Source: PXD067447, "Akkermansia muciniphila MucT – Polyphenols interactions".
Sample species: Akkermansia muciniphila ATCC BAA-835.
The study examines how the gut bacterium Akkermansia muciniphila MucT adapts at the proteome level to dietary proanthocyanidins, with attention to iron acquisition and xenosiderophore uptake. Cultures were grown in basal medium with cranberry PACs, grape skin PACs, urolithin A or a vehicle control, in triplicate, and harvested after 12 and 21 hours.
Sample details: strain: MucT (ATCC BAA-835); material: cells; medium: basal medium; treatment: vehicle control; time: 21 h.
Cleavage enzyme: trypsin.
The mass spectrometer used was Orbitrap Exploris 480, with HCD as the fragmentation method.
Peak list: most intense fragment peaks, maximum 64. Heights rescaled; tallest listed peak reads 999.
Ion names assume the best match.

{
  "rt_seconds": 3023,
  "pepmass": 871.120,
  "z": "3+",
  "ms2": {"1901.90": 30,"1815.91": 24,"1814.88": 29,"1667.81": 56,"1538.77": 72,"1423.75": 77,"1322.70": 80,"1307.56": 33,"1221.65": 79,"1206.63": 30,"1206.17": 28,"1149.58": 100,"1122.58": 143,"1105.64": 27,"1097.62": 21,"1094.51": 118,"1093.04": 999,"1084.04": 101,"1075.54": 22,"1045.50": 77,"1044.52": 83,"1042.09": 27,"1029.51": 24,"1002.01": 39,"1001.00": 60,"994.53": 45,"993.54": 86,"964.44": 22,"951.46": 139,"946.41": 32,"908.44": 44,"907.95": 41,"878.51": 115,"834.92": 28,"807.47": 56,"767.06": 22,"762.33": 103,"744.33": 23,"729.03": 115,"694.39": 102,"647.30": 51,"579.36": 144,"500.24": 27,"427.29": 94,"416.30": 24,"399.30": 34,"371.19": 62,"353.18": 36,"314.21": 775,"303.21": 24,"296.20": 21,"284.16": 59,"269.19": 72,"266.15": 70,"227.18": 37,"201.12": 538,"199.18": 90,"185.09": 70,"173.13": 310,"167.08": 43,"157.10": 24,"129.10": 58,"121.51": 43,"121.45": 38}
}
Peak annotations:
mz,ion
1093.04,y19 2+
314.21,b3
201.12,b2
173.13,a2
579.36,y4
1122.58,y9
951.46,y16 2+
878.51,y7
694.39,y5
1084.04,y19-H2O 2+
1149.58,y20 2+
427.29,b4
199.18,II-CO internal
993.54,y8
1044.52,y18 2+
1322.70,y11
1221.65,y10
1423.75,y12
1538.77,y13
185.09,PS internal
266.15,PSV-H2O internal
371.19,PSVS internal
1001.00,y17 2+
284.16,PSV internal
129.10,y1-H2O
807.47,y6
1667.81,y14
647.30,PSVSFE internal
167.08,PS-H2O internal
907.95,y15 2+
227.18,II internal
399.30,a4
1901.90,y16
1814.88,y15
303.21,y2
416.30,y3
157.10,PS-CO internal
296.20,b3-H2O
Peptide: SIIIPSVSFEDTTVEDAIDYLRK [0.99]
Modifications: none
Theoretical neutral mass: 2610.3429 Da
Matched intensity: 82%
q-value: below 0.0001
From protein: Type II and III secretion system protein (Amuc_1098, B2UR39)
Position in protein: 289-311
Order not fixed by the main ion series: S1-I2, R22-K23